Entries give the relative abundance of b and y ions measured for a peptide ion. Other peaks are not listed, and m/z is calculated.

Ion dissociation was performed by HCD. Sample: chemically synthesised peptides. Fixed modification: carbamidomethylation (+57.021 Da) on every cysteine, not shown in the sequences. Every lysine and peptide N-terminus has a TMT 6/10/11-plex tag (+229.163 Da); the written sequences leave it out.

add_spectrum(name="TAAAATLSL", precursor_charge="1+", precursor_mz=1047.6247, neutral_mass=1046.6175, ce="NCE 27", MZ=[916.530, 829.498, 717.414, 716.414, 615.366, 544.329, 473.292, 402.255, 331.218], I=[65, 97, 1, 100, 93, 64, 43, 25, 13], assignment=["b8", "b7", "y8", "b6", "b5", "b4", "b3", "b2", "b1"])

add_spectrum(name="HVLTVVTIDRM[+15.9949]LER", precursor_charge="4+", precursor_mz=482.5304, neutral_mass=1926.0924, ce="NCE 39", MZ=[779.498, 680.429, 674.866, 624.342, 579.382, 574.808, 525.274, 474.750, 466.298, 417.246, 367.229, 360.695, 340.718, 304.162, 290.194, 233.652, 184.118, 175.119], I=[1, 7, 6, 5, 11, 10, 10, 3, 67, 2, 100, 6, 5, 2, 4, 6, 7, 36], assignment=["b5", "b4", "y11(2+)", "y10(2+)", "b3", "y9(2+)", "y8(2+)", "y7(2+)", "b2", "y3", "b1", "y5(2+)", "b4(2+)", "y2", "b3(2+)", "b2(2+)", "b1(2+)", "y1"])

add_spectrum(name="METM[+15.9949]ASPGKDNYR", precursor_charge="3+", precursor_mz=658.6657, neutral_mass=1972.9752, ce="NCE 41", MZ=[1236.653, 1165.616, 1078.584, 981.531, 896.406, 809.373, 807.393, 738.336, 618.830, 591.301, 583.312, 567.252, 539.796, 491.269, 490.253, 452.225, 361.211, 338.182, 175.119], I=[9, 13, 30, 6, 4, 5, 2, 7, 16, 33, 16, 11, 46, 9, 39, 100, 46, 10, 68], assignment=["y9", "y8", "y7", "y6", "b6", "b5", "y12(2+)", "b4", "y9(2+)", "b3", "y8(2+)", "y4", "y7(2+)", "y6(2+)", "b2", "y3", "b1", "y2", "y1"])

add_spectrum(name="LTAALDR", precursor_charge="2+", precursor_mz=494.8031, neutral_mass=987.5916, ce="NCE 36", MZ=[814.487, 699.460, 646.352, 586.376, 545.304, 515.339, 474.267, 444.302, 403.230, 343.254, 290.146, 175.119], I=[48, 18, 25, 62, 7, 29, 4, 12, 2, 20, 4, 100], assignment=["b6", "b5", "y6", "b4", "y5", "b3", "y4", "b2", "y3", "b1", "y2", "y1"])